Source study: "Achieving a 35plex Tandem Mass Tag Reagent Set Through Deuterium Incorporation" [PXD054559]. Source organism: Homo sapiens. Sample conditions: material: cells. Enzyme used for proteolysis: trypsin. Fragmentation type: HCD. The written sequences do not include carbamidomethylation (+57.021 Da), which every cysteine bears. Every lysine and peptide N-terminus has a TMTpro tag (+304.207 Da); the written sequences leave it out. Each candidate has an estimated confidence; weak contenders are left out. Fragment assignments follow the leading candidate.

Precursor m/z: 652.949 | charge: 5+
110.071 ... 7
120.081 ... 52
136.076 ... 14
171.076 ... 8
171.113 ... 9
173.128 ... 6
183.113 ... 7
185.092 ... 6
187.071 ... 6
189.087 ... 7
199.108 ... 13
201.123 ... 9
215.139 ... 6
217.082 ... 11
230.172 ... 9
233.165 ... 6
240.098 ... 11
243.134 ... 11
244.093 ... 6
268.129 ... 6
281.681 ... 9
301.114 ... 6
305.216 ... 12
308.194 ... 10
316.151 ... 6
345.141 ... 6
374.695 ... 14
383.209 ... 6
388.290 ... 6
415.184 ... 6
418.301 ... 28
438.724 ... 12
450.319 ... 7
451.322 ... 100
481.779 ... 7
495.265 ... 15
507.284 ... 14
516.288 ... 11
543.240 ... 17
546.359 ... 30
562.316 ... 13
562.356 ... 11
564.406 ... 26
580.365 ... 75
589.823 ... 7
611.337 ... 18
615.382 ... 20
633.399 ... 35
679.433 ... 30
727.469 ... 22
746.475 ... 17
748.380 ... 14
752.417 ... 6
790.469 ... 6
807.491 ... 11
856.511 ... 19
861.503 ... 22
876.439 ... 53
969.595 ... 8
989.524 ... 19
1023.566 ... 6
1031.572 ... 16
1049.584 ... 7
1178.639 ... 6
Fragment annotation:
* 451.322 = y_1+
* 580.365 = y_2+
* 679.433 = y_3+
* 807.491 = y_4+
* 1023.566 = y_6+
* 611.337 = y_8++
* 418.301 = b_1+
* 546.359 = b_2+
* 746.475 = b_4+
* 861.503 = b_5+
* 1049.584 = b_7+
* 562.356 = y_2-H2O+
* 281.681 = y_2-H2O++
* 790.469 = y_4-NH3+
* 615.382 = b_3-H2O+
* 1031.572 = b_7-H2O+
* 1178.639 = b_8-H2O+
* 171.076 = int. TS-H2O
* 171.113 = int. TP-CO
* 173.128 = int. SL-CO
* 183.113 = int. SL-H2O
* 189.087 = int. TS
* 199.108 = int. TP
* 201.123 = int. SL
* 215.139 = int. LE-CO
* 217.082 = int. DT
* 243.134 = int. LE
* 301.114 = int. QGD
* 316.151 = int. SLD
* 345.141 = int. SEQ
* 415.184 = int. PTSE
* 543.240 = int. PTSEQ
* 120.081 = imm(F)
* 305.216 = intact tag
Ranked matches:
1) LQSLDTSFLEQGDVTTPTSEQVEK	secure
Molecular formula: C129[13C]14H232N30[15N]4O51
Matched intensity: 61%
Source protein: Mevalonate kinase (MVK, Q03426)
Species: Homo sapiens
Measured neutral mass: 3259.709 Da
Stretches of unproven order: S3-L4, T6-S7, F8-T16, P17-T18, S19-E20